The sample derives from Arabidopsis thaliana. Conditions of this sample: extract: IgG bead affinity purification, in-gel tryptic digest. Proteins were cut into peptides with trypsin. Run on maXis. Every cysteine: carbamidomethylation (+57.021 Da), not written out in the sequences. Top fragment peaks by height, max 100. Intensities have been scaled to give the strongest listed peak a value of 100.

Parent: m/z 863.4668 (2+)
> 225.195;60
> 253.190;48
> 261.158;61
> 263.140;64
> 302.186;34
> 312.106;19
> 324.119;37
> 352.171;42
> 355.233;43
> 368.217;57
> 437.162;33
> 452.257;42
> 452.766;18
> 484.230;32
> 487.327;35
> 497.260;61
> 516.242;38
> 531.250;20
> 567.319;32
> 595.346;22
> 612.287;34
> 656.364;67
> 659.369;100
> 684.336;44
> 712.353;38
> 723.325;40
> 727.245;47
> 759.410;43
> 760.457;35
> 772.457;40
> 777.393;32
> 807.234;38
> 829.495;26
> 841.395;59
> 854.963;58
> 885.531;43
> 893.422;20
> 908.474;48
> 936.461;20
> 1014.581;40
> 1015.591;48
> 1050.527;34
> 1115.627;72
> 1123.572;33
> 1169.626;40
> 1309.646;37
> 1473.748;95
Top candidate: [Delta:H(2)C(2)]-LLDENTELLGDIIGGK
Assignment confidence: probable, 85%
Lower-ranked matches: something else [outside chance, 15%]
Mods: an acetaldehyde adduct on the N-terminus
Monoisotopic mass: 1724.9196 Da
Precursor mass error: -0.3 ppm
Explained intensity: 48%
Precursor neutral mass: 1724.919 Da
Stretches of unproven order: L1-L2, G10-D11, G14-K16
Annotated peaks: 225.195 (a2), 253.190 (b2), 261.158 (y3), 368.217 (b3), 487.327 (y5), 497.260 (b4), 659.369 (y7), 712.353 (b6), 772.457 (y8), 841.395 (b7), 854.963 (precursor-NH3 2+), 885.531 (y9), 936.461 (b8-H2O), 1014.581 (y10), 1015.591 (y10 iso1), 1050.527 (b9-NH3), 1115.627 (y11), 1473.748 (y14)